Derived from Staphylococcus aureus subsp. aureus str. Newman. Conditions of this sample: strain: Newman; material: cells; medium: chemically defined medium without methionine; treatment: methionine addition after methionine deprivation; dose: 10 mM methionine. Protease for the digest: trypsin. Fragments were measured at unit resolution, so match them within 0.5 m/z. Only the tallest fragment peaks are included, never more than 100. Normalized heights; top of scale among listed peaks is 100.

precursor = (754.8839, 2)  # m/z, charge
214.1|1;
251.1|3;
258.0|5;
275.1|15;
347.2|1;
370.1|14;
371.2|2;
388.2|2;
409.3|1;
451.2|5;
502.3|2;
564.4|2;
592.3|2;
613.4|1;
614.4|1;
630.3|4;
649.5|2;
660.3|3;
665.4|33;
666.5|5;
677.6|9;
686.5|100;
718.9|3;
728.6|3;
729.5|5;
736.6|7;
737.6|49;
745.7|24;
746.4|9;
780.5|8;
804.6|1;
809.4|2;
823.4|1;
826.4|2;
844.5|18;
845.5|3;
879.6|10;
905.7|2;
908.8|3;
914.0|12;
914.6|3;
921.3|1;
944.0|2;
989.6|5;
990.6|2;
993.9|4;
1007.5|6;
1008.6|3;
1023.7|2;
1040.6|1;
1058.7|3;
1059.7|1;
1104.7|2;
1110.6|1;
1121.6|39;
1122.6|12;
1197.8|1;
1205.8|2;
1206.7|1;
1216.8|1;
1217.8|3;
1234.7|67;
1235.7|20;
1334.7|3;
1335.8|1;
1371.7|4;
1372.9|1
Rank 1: HHLNQVDTIFER (99%)
PTMs: none
Molecular formula: C66H101N21O20
Mass error: +0.0 ppm
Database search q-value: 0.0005
Protein's organism: Staphylococcus aureus
Fragment annotation: {"275.1": "b(2)", "370.1": "b(3)-H2O", "371.2": "b(3)-H2O isotope", "388.2": "b(3)", "451.2": "y(3)", "502.3": "b(4)", "564.4": "y(4)", "630.3": "b(5)", "665.4": "y(5)", "666.5": "y(5) isotope", "677.6": "y(11)-H2O(2+)", "686.5": "y(11)(2+)", "729.5": "b(6)", "745.7": "prec-H2O(2+)", "780.5": "y(6)", "826.4": "b(7)-H2O", "844.5": "b(7)", "845.5": "b(7) isotope", "879.6": "y(7)", "989.6": "y(8)-H2O", "1007.5": "y(8)", "1008.6": "y(8) isotope", "1040.6": "b(9)-H2O", "1058.7": "b(9)", "1059.7": "b(9) isotope", "1121.6": "y(9)", "1122.6": "y(9) isotope", "1205.8": "b(10)", "1206.7": "b(10) isotope", "1217.8": "y(10)-NH3", "1234.7": "y(10)", "1235.7": "y(10) isotope", "1334.7": "b(11)", "1335.8": "b(11) isotope", "1371.7": "y(11)", "1372.9": "y(11) isotope"}